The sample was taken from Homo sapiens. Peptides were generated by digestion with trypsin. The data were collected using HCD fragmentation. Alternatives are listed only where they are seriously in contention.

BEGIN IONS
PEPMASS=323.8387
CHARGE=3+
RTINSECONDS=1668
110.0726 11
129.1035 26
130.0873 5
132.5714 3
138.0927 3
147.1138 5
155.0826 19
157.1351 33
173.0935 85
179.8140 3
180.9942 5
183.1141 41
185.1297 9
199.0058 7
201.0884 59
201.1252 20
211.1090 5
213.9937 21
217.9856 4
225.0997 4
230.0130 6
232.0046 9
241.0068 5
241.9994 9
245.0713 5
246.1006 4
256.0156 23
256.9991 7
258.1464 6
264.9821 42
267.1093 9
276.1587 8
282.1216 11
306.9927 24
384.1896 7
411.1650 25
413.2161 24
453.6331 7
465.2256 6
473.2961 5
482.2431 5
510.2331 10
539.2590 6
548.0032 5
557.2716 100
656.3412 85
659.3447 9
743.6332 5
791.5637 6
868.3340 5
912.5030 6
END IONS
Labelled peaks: 147.1138 y1 +K | 276.1587 y2 +E | 413.2161 y3 +H | 557.2716 y5 +GS | 656.3412 y6 +V | 185.1297 b2 +LA | 129.1035 y1-H2O | 130.0873 y1-NH3 | 258.1464 y2-H2O | 482.2431 y4-H2O | 539.2590 y5-H2O | 384.1896 y7-H2O²⁺ | 157.1351 a2 | 282.1216 GSH internal | 411.1650 GSHE internal | 110.0726 immonium H
Best match: LAEVGSHEK
How sure: 99%
Next best: -
Monoisotopic mass: 968.4927 Da | Cleavages seen: 6 of 8 | Source protein: Membrane-associated tyrosine- and threonine-specific cdc2-inhibitory kinase (PKMYT1, Q99640) | Position in protein: 155-163 | Protein's organism: Homo sapiens | Observed mass: 968.494 Da | Order not shown by the fragments: L1-A2, G5-S6